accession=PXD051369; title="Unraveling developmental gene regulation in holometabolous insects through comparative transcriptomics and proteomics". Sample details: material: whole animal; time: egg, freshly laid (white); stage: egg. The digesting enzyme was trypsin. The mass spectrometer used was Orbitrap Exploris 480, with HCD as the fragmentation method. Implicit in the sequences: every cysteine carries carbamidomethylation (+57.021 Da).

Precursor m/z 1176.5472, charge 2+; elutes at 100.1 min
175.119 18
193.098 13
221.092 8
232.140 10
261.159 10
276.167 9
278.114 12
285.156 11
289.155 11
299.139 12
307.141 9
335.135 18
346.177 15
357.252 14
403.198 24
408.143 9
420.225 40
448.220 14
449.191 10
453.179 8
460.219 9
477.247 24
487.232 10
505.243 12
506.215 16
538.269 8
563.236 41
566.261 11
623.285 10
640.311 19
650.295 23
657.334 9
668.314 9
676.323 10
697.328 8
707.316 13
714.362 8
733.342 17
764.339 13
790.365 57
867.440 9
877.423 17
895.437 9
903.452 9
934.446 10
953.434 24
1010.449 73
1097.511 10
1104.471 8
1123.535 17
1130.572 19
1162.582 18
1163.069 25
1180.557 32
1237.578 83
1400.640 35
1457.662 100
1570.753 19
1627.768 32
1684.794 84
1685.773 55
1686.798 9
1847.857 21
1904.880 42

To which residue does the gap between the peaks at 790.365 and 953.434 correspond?
The step is 163.069; tyrosine (Y) has residue mass 163.063 and matches it.

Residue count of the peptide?
26 residues.

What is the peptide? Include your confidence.
GYGGLGYGGLGYGGLGYGGLGGGCGR, probability 99%

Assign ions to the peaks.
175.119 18 y1
193.098 13 a2
221.092 8 b2
232.140 10 y2
261.159 10 n/a
276.167 9 n/a
278.114 12 b3
285.156 11 int(GGLG)
289.155 11 n/a
299.139 12 n/a
307.141 9 a4
335.135 18 b4
346.177 15 n/a
357.252 14 n/a
403.198 24 n/a
408.143 9 n/a
420.225 40 a5
448.220 14 b5
449.191 10 y4
453.179 8 n/a
460.219 9 n/a
477.247 24 a6
487.232 10 b6-H2O
505.243 12 b6
506.215 16 y5
538.269 8 n/a
563.236 41 y6
566.261 11 n/a
623.285 10 n/a
640.311 19 n/a
650.295 23 b7-H2O
657.334 9 n/a
668.314 9 n/a
676.323 10 y7
697.328 8 n/a
707.316 13 b8-H2O
714.362 8 n/a
733.342 17 y8
764.339 13 b9-H2O
790.365 57 y9
867.440 9 a10
877.423 17 b10-H2O
895.437 9 b10
903.452 9 n/a
934.446 10 b11-H2O
953.434 24 y10
1010.449 73 y11
1097.511 10 b12-H2O
1104.471 8 n/a
1123.535 17 y12
1130.572 19 n/a
1162.582 18 n/a
1163.069 25 n/a
1180.557 32 y13
1237.578 83 y14
1400.640 35 y15
1457.662 100 y16
1570.753 19 y17
1627.768 32 y18
1684.794 84 y19
1685.773 55 n/a
1686.798 9 n/a
1847.857 21 y20
1904.880 42 y21